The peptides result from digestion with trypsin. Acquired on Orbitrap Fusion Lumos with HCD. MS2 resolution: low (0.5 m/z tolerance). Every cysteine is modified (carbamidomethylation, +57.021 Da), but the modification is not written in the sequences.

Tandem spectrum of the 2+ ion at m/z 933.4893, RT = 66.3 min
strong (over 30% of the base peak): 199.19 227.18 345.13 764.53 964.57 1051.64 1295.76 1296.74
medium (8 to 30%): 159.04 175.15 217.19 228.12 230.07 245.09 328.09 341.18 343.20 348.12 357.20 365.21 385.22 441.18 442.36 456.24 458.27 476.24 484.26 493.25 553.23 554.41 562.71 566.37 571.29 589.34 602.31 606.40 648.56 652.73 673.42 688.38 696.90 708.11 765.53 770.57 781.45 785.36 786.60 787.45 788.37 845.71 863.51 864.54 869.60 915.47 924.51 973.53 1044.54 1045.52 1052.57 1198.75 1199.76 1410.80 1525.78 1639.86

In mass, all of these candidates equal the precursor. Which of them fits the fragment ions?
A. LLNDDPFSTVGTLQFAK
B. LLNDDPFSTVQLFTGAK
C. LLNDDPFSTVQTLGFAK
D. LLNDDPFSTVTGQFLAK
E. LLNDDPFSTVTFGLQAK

A. Ion matches (b and y): 17 for A, 14 for B, 15 for C, 15 for D and 14 for E.

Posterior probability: 0.99
Ions assigned: a(2) at 199.19, b(2) at 227.18, b(3) at 341.18, y(3)-NH3 at 348.12, y(3) at 365.21, b(4) at 456.24, y(4)-NH3 at 476.24, y(4) at 493.25, b(5)-H2O at 553.23, b(5) at 571.29, y(5)-NH3 at 589.34, y(5) at 606.40, y(12)++ at 648.56, y(7) at 764.53, y(7) isotope at 765.53, a(7) at 787.45, y(8) at 863.51, y(8) isotope at 864.54, parent-H2O++ at 924.51, y(9) at 964.57, y(10) at 1051.64, y(10) isotope at 1052.57, y(11) at 1198.75, y(11) isotope at 1199.76, y(12) at 1295.76, y(12) isotope at 1296.74, y(13) at 1410.80, y(14) at 1525.78, y(15) at 1639.86